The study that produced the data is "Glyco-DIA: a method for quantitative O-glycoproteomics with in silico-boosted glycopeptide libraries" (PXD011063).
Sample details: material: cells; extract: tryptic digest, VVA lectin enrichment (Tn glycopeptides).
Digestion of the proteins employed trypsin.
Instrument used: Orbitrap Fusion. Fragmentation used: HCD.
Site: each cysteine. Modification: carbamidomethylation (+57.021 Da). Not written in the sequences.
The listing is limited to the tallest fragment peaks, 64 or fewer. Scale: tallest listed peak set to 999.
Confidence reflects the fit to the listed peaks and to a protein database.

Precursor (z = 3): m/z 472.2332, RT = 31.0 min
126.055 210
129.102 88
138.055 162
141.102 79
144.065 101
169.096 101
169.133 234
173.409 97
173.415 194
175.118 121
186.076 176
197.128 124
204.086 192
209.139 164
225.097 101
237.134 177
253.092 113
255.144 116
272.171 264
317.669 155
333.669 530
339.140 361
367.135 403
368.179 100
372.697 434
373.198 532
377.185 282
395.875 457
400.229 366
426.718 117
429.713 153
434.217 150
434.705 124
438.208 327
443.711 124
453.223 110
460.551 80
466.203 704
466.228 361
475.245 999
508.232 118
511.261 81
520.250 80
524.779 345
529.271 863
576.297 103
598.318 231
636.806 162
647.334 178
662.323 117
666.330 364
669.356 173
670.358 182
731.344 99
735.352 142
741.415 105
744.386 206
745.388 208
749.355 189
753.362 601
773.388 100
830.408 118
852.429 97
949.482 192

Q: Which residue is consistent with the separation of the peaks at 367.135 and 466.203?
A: They sit 99.068 apart, and that matches valine (V) (residue mass 99.068).

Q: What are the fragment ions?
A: y8^2 (475.245), y4 (529.271), b5 (466.203), y6 (753.362), y5^2 (333.669), y10^3 (395.875), b4 (367.135), y3 (400.229), y5 (666.330), precursor-H2O^3 (466.228), a4 (339.140), y9^2 (524.779), a5 (438.208), y6^2 (377.185), y2 (272.171), internal VP-CO (169.133), y8 (949.482), b8 (749.355), internal HV (237.134), internal HV-CO (209.139), y11^3 (434.217), y6-H2O (735.352), internal VP (197.128), b9-H2O^2 (434.705), b9^2 (443.711), y1 (175.118), b10^2 (508.232), y7^2 (426.718), b7 (662.323), y2-NH3 (255.144), internal DH (253.092), y12^3 (453.223), internal SH (225.097), y6-H2O^2 (368.179), b8-H2O (731.344), y7 (852.429), y4-H2O (511.261)

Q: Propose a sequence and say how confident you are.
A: {"GGDHVPVSHEQPR": 0.99}
Looks chimeric with: KTEAPAAPAAQETK (3+, m/z 471.58): y5 (576.297), b6 (598.318), y6 (647.334), b7 (669.356), y7 (744.386)